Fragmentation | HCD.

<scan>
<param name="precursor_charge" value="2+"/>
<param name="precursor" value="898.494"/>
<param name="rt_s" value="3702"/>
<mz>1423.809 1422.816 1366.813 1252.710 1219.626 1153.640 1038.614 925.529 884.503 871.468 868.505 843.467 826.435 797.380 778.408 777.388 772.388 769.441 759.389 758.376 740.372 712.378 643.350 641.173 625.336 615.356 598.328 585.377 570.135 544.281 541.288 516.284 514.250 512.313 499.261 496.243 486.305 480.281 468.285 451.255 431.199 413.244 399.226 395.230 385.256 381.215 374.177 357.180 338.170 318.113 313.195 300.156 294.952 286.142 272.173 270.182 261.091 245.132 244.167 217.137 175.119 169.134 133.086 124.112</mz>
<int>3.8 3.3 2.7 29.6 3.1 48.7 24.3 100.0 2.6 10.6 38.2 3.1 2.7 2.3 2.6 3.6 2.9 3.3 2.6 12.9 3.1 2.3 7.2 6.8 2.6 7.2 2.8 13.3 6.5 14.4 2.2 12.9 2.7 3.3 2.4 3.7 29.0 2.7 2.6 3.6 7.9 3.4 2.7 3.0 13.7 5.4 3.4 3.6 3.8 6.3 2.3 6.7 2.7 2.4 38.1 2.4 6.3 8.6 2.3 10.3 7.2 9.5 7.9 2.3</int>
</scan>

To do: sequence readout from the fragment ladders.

A neutral mass of 1794.973 Da follows from the precursor at m/z 898.494 with charge 2+.

With water plus a proton (19.018) as the starting point, the y ladder from the C-terminus reads:
y1 175.119: +156.101 = R
y2 272.173: +97.054 = P
y3 385.256: +113.083 = L/I
y4 486.305: +101.049 = T
y5 585.377: +99.072 = V
y7 868.505: +283.128 = maybe P + W; order not shown
y8 925.529: +57.024 = G
y9 1038.614: +113.085 = L/I
y10 1153.640: +115.026 = D
y11 1252.710: +99.070 = V
y13 1422.816: +170.106 = maybe A + V, or G + L/I; order not shown
Between the last y ion and the whole peptide (MH+): 373.16 = a stretch that the mass alone does not identify

Reading from the N-terminal end, the b series starts at a proton (1.007):
b2 245.132: +244.125 = maybe F + P, or L/I + M; order not shown
b3 374.177: +129.045 = E
b4 431.199: +57.022 = G
b5 544.281: +113.082 = L/I
b6 643.350: +99.069 = V
b7 758.376: +115.026 = D
b8 871.468: +113.092 = L/I

Result: [244.125]EGLVDLG[283.128]VTLPR, incomplete where a mass is shown. Mass does not tell L from I, so L stands for either.

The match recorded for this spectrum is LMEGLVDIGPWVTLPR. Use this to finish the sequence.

LM weighs 244.125, for the gap of 244.125.
PW weighs 283.132, for the gap of 283.128.
Its calculated mass is 1794.970 Da, and the precursor gives 1794.973.

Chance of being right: 0.99
Annotation:
y1	175.119
a2	217.137
b2	245.132
internal ME	261.091
internal GLV	270.182
y2	272.173
internal DIG	286.142
internal EGL	300.156
internal MEG	318.113
b3	374.177
y3	385.256
internal EGLV	399.226
b4	431.199
y4	486.305
a5	516.284
b5	544.281
y5	585.377
a6	615.356
b6-18	625.336
b6	643.350
b7-18	740.372
b7	758.376
a8	843.467
y7	868.505
b8	871.468
y8	925.529
y9	1038.614
y10	1153.640
y11	1252.710
y13	1422.816
y13 13C	1423.809